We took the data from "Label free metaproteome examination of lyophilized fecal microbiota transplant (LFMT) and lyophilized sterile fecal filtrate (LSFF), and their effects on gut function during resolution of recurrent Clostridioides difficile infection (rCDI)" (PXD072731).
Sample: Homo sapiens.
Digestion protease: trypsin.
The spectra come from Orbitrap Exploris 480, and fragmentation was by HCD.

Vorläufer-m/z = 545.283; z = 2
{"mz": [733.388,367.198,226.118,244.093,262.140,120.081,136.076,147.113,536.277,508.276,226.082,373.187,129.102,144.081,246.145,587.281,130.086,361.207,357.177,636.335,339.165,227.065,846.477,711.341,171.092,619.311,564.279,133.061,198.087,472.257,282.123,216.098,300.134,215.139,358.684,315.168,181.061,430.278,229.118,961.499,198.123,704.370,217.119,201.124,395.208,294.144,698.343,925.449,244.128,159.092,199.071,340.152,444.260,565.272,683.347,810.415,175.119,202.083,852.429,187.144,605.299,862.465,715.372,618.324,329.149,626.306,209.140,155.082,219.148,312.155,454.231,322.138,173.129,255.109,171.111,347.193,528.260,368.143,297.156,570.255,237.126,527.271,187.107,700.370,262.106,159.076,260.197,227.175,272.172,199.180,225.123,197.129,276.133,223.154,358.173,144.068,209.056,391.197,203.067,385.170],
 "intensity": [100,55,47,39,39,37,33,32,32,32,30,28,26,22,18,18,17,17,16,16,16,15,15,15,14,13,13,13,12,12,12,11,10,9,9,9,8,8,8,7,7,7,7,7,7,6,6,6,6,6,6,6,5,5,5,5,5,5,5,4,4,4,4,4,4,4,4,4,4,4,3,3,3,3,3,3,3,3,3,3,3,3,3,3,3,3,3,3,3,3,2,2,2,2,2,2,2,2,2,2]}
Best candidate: QDLPQFVDK
Chance of being right: 99%
Mods: none
Chemical formula: C49H76N12O16
Calculated monoisotopic mass: 1088.5502 Da
Intensity explained: 68%
From protein: Sucrase-isomaltase, intestinal (SI, P14410)
Residues: 1276-1284
Order taken from the database: none
Marked peaks: Imm-F (120.08), y1-H2O (129.10), y1-NH3 (130.09), y1 (147.11), PQ-CO internal (198.12), DL-CO internal (201.12), a2 (216.10), b2-H2O (226.08), PQ internal (226.12), b2-NH3 (227.07), DL internal (229.12), b2 (244.09), y2-H2O (244.13), y2 (262.14), QF internal (276.13), b3-H2O (339.17), b3-NH3 (340.15), b3 (357.18), y6-NH3^2 (358.68), y3 (361.21), y6^2 (367.20), PQF internal (373.19), b4 (454.23), PQFV internal (472.26), y4 (508.28), p-H2O^2 (536.28), b5-H2O (564.28), PQFVD internal (587.28), y5-H2O (618.32), y5-NH3 (619.31), y5 (636.34), b6-H2O (711.34), y6-H2O (715.37), y6 (733.39), b7-H2O (810.42), y7 (846.48), b8-H2O (925.45), y8 (961.50)